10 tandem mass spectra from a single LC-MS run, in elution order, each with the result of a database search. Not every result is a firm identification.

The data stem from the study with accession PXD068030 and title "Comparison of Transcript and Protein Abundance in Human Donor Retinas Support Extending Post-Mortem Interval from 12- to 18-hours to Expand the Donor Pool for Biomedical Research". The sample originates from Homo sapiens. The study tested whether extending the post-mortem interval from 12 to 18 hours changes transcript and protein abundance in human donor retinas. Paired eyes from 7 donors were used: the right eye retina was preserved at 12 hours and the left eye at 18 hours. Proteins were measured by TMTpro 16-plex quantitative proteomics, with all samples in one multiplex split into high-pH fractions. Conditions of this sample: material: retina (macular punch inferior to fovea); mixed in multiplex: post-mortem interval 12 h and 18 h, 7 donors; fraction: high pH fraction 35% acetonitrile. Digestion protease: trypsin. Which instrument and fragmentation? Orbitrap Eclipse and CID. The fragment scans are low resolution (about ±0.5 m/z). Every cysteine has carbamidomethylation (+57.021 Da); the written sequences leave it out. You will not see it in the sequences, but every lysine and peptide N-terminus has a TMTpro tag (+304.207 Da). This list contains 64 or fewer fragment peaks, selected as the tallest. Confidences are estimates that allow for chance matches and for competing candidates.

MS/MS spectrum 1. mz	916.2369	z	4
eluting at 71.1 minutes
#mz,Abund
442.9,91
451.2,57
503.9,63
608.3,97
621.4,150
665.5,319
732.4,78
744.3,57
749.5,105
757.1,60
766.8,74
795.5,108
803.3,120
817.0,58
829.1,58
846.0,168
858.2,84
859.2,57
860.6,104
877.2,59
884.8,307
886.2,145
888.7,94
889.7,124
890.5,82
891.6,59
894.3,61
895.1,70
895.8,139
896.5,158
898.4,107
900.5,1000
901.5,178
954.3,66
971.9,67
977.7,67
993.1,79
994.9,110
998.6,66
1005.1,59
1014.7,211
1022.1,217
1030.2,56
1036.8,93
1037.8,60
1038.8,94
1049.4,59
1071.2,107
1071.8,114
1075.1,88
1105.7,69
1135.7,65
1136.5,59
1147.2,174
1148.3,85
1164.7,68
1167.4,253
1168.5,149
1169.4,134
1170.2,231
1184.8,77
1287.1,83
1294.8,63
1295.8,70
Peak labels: 451.2 = y1 +K | 621.4 = y3 +GL | 749.5 = y4 +Q | 1049.4 = y6 +YH | 1167.4 = y17^2+ | 884.8 = b2 +FK | 442.9 = b2^2+ | 608.3 = b5^2+ +PAY | 665.5 = b6^2+ +N | 795.5 = b8^2+ +PY | 846.0 = b9^2+ +T | 1014.7 = b20^3+ | 732.4 = y4-NH3 | 1071.2 = y22^3+ or b22^3+
Peptide call: FKPAYNPYTEPSM[Oxidation]EVFSYHQGLK (prob. 0.99)
Explained intensity: 27%
Bond coverage: 9 of 22
Species: Homo sapiens
Precursor neutral mass: 3660.918 Da

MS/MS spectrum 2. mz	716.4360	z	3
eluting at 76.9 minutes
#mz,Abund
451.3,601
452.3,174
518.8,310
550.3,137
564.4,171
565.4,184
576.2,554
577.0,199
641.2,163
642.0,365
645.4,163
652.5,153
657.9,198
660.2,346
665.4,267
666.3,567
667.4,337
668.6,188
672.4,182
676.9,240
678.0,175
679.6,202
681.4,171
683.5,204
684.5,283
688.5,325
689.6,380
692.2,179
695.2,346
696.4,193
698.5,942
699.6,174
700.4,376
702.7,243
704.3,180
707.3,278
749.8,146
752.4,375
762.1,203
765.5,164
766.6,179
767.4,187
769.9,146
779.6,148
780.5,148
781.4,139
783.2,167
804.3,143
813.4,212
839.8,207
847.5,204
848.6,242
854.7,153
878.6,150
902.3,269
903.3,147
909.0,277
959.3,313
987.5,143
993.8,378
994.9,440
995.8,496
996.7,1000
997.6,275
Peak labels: 451.3 = y1 +K | 564.4 = y2 +L | 665.4 = y3 +T | 752.4 = y4 +S | 996.7 = y6 +MI | 518.8 = b4^2+ | 576.2 = b5^2+ +D | 642.0 = b6^2+ +M | 698.5 = b7^2+ +I | 452.3 = y1 iso1 | 997.6 = y6 iso1
Peptide call: KALDDMISTLK (prob. 0.80) or another sequence or form (prob. 0.20)
Precursor neutral mass: 2146.286 Da

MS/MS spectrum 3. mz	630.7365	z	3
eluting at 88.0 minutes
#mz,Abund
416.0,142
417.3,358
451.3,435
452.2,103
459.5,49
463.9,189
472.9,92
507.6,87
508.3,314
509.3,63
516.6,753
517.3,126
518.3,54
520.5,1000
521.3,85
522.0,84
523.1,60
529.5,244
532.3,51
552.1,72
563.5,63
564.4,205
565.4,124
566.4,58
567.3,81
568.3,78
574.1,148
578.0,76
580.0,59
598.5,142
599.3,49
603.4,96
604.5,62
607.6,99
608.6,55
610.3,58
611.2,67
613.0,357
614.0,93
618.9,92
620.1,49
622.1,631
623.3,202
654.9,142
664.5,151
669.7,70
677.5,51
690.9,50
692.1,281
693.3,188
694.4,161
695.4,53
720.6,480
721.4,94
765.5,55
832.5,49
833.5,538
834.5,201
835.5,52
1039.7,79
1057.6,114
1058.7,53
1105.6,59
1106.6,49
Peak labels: 451.3 = y1 +K | 508.3 = y2 +G | 607.6 = y3 +V | 833.5 = y5 +PE | 417.3 = y5^2+ | 472.9 = b7^2+ | 1057.6 = b8 +I | 529.5 = b8^2+ | 578.0 = b9^2+ +P | 692.1 = b11^2+ +EV | 720.6 = b12^2+ +G | 463.9 = b7-H2O^2+ | 1039.7 = b8-H2O | 520.5 = b8-H2O^2+ | 452.2 = y1 iso1 | 509.3 = y2 iso1 | 834.5 = y5 iso1 | 1058.7 = b8 iso1
Peptide call: AVAALLTIPEVGK (prob. 0.60) or another sequence or form (prob. 0.40)
Precursor neutral mass: 1889.188 Da

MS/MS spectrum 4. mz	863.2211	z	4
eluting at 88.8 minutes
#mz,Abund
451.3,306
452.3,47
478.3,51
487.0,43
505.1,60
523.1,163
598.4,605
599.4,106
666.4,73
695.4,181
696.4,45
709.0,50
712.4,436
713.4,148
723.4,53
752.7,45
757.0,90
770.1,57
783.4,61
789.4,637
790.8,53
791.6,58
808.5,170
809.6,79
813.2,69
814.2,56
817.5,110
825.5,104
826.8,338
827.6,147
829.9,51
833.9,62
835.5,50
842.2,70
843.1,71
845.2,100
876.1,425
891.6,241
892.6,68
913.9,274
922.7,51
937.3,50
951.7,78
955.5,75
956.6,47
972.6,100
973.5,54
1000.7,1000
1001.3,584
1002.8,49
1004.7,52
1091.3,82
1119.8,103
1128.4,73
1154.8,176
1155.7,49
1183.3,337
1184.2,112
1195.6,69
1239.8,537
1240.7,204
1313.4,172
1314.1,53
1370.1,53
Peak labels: 451.3 = y1 +K | 598.4 = y2 +F | 712.4 = y3 +N | 825.5 = y4 +L | 972.6 = y5 +F | 487.0 = y5^2+ | 1128.4 = y17^2+ | 666.4 = b3 +TFI | 723.4 = b4 +G | 1195.6 = b9 | 757.0 = b12^2+ +PGY | 891.6 = b14^2+ +LR | 1004.7 = b16^2+ +PE | 1154.8 = b19^2+ +TAQ | 1183.3 = b20^2+ +G | 1239.8 = b21^2+ +I | 1313.4 = b22^2+ +F | 808.5 = y4-NH3 | 955.5 = y5-NH3 | 452.3 = y1 iso1 | 599.4 = y2 iso1 | 713.4 = y3 iso1 | 809.6 = y4-NH3 iso1 | 956.6 = y5-NH3 iso1 | 973.5 = y5 iso1
Peptide call: TFIGPGGNM[Oxidation]PGYLRPETAQGIFLNFK (prob. 0.90)
Explained intensity: 42%
Bond coverage: 13 of 25
Species: Homo sapiens
Precursor neutral mass: 3448.855 Da

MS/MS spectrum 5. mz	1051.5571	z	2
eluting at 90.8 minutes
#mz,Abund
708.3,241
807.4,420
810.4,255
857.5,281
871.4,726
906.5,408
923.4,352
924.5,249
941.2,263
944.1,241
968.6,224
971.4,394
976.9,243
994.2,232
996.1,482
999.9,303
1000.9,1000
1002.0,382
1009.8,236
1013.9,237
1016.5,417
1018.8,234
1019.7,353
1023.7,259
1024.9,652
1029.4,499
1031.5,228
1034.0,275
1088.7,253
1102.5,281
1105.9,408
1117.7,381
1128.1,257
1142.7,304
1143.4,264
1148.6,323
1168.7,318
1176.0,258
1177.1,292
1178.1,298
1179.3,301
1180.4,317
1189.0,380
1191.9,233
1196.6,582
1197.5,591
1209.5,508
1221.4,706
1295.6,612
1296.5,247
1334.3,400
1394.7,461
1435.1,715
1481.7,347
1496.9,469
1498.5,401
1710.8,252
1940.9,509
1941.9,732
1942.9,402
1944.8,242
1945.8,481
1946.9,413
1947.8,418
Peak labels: 810.4 = y6 | 923.4 = y7 +L | 1196.6 = y9 +CL | 1295.6 = y10 +V | 1394.7 = y11 +V | 1481.7 = y12 +S | 1710.8 = y15 +GTA | 708.3 = b5 | 807.4 = b6 +V | 906.5 = b7 +V | 924.5 = y7 iso1 | 1296.5 = y10 iso1
Peptide call: SGTASVVCLLNNFYPR (prob. 0.90)
Explained intensity: 18%
Bond coverage: 7 of 15
Precursor neutral mass: 2101.100 Da

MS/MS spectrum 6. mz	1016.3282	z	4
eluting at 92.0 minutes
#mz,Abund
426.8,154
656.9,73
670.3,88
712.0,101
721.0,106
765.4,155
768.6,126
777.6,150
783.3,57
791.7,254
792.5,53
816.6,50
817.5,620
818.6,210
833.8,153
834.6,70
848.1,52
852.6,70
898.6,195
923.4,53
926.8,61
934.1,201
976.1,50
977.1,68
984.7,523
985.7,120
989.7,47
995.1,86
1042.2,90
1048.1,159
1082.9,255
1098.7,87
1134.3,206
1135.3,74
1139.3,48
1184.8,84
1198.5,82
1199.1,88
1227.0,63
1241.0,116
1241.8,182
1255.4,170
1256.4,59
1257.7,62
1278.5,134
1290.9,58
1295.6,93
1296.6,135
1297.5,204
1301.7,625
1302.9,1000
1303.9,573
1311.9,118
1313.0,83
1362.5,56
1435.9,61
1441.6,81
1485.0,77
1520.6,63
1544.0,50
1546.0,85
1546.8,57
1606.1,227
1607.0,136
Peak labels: 817.5 = y4 | 791.7 = y11^2+ | 848.1 = y12^2+ +L | 984.7 = y14^2+ +CI | 656.9 = y14^3+ | 1042.2 = y15^2+ +D | 1098.7 = y16^2+ +L | 1134.3 = y17^2+ +A | 1199.1 = y18^2+ +E | 1255.4 = y19^2+ +L | 1311.9 = y20^2+ +L | 1362.5 = y21^2+ +T | 1441.6 = y23^2+ +GT | 1520.6 = y25^2+ +AS | 1606.1 = y27^2+ +GN | 852.6 = b2 +KD | 426.8 = b2^2+ | 670.3 = b8^2+ | 721.0 = b9^2+ +T | 777.6 = b10^2+ +L | 898.6 = b12^2+ +LE | 934.1 = b13^2+ +A | 1048.1 = b15^2+ +LD | 1184.8 = b17^2+ +CI | 1241.0 = b18^2+ +L | 1082.9 = b25^3+ | 1302.9 = y20-H2O^2+ | 834.6 = b2-H2O | 818.6 = y4 iso1
Peptide call: KDGNASGTTLLEALDCILPPTRPTDKPLR (prob. 0.99)
Explained intensity: 57%
Bond coverage: 14 of 28
Precursor neutral mass: 4061.284 Da

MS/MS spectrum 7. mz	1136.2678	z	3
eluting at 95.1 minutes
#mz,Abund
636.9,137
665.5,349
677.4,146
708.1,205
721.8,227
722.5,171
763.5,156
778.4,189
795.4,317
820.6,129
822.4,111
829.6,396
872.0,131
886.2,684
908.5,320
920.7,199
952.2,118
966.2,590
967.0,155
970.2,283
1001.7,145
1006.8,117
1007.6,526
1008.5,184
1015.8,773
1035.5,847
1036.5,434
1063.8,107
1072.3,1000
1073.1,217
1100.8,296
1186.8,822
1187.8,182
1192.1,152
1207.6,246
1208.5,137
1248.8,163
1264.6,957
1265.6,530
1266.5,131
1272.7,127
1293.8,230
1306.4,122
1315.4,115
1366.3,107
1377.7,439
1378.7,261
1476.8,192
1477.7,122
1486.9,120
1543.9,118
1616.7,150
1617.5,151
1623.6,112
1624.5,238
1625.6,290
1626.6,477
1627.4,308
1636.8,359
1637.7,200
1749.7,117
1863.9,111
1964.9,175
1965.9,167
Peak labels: 677.4 = y6 | 778.4 = y7 +T | 1035.5 = y10 +GSL | 1207.6 = y12 +GD | 1264.6 = y13 +G | 1377.7 = y14 +I | 1476.8 = y15 +V | 1636.8 = y16 +C | 1749.7 = y17 +L | 1863.9 = y18 +N | 1964.9 = y19 +T | 795.4 = b5 | 908.5 = b6 +L | 1007.6 = b7 +V | 1272.7 = b9 +QH | 636.9 = b9^2+ | 665.5 = b10^2+ +G | 721.8 = b11^2+ +I | 829.6 = b13^2+ +TN | 886.2 = b14^2+ +L | 966.2 = b15^2+ +C | 1015.8 = b16^2+ +V | 1072.3 = b17^2+ +I | 1100.8 = b18^2+ +G | 1186.8 = b20^2+ +GD | 1315.4 = b23^2+ +GSL | 1486.9 = b27^2+ | 1616.7 = b29^2+ +IF | 1306.4 = b23-H2O^2+ or y25^2+ | 1008.5 = b7 iso1 | 1036.5 = y10 iso1 | 1208.5 = y12 iso1 | 1265.6 = y13 iso1 | 1378.7 = y14 iso1 | 1477.7 = y15 iso1 | 1637.7 = y16 iso1 | 1965.9 = y19 iso1
Peptide call: AAAYNLVQHGITNLCVIGGDGSLTGANIFR (prob. 0.99)
Explained intensity: 72%
Bond coverage: 18 of 29
Species: Homo sapiens
Precursor neutral mass: 3405.782 Da

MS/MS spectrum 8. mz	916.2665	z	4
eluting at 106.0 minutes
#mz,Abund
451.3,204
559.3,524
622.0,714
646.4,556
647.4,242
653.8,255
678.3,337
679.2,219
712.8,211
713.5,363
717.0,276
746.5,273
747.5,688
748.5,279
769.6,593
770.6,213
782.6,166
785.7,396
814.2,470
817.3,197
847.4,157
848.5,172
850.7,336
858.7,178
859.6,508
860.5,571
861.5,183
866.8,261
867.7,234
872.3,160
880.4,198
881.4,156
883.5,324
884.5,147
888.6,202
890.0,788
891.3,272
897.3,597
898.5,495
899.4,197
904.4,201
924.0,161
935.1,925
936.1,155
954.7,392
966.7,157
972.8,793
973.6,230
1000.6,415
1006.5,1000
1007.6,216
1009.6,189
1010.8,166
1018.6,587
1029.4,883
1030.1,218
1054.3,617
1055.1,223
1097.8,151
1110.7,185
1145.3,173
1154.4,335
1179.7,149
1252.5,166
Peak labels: 559.3 = y5 | 646.4 = y6 +S | 747.5 = y7 +T | 860.5 = y8 +L | 954.7 = y19^2+ | 1018.6 = y20^2+ +Q | 1054.3 = y21^2+ +A | 1110.7 = y22^2+ +L | 1154.4 = y23^2+ +S | 746.5 = b5 | 847.4 = b6 +T | 904.4 = b7 +G | 1252.5 = b23^2+ | 647.4 = y6 iso1 | 748.5 = y7 iso1 | 861.5 = y8 iso1
Peptide call: SLGALTGPQLLSLAQSPAGSHVLDAILTSPSVTR (prob. 0.90)
Explained intensity: 27%
Bond coverage: 13 of 33
Species: Homo sapiens
Precursor neutral mass: 3661.037 Da

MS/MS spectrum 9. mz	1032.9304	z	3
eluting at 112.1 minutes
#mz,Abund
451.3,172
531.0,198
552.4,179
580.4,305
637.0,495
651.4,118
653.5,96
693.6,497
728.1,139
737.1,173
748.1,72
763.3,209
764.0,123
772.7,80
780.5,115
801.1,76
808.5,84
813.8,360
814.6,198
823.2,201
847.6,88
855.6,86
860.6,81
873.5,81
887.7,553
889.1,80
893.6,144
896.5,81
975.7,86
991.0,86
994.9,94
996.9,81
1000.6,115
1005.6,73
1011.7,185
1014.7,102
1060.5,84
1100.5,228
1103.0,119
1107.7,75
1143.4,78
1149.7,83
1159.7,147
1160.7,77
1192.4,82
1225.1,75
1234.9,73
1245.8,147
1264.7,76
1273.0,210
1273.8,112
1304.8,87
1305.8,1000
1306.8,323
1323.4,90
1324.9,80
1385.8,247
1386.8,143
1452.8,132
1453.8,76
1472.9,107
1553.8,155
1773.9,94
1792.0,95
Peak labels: 451.3 = y1 +K | 552.4 = y2 +T | 651.4 = y3 +V | 780.5 = y4 +E | 893.6 = y5 +L | 1107.7 = y7 +DV | 1305.8 = y9 +PT | 653.5 = y9^2+ | 1452.8 = y10 +M[Oxidation] | 1553.8 = y11 +T | 1060.5 = b7 | 531.0 = b7^2+ | 1159.7 = b8 +V | 580.4 = b8^2+ | 637.0 = b9^2+ +L | 1385.8 = b10 +L | 693.6 = b10^2+ | 1472.9 = b11 +S | 737.1 = b11^2+ | 772.7 = b12^2+ +A | 823.2 = b13^2+ +T | 1792.0 = b14 +M[Oxidation] | 896.5 = b14^2+ | 1103.0 = b18^2+ | 975.7 = y6-NH3 | 847.6 = y13-H2O^2+ | 728.1 = b11-H2O^2+ | 813.8 = b13-H2O^2+ | 887.7 = b14-H2O^2+ | 1160.7 = b8 iso1 | 1306.8 = y9 iso1 | 1386.8 = b10 iso1 | 1453.8 = y10 iso1
Peptide call: LNTSIQVVLLSATM[Oxidation]PTDVLEVTK (prob. 0.99)
Explained intensity: 67%
Bond coverage: 14 of 22
Species: Homo sapiens
Precursor neutral mass: 3095.769 Da

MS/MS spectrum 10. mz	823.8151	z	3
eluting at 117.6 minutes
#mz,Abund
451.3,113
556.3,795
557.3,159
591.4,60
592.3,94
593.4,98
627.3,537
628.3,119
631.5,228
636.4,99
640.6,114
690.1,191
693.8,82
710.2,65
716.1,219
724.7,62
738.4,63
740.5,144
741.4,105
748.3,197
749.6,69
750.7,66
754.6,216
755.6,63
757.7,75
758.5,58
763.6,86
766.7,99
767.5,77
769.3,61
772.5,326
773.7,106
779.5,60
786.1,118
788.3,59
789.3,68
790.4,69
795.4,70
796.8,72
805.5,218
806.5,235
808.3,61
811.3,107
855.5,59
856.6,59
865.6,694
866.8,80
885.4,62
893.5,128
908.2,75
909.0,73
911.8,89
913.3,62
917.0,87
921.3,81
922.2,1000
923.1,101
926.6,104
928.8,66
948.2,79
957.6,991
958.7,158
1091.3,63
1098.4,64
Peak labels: 556.3 = y5 | 627.3 = y6 +A | 740.5 = y7 +I | 926.6 = y9 +DA | 592.3 = b3 +SIS | 893.5 = b6 +TSL | 716.1 = b11^2+ | 772.5 = b12^2+ +I | 865.6 = b14^2+ +DA | 922.2 = b15^2+ +I | 957.6 = b16^2+ +A | 763.6 = b12-H2O^2+ | 557.3 = y5 iso1 | 628.3 = y6 iso1
Peptide call: SISTSLPVLDLIDAIAPNAVR (prob. 0.90)
Explained intensity: 53%
Bond coverage: 7 of 20
Species: Homo sapiens
Precursor neutral mass: 2468.423 Da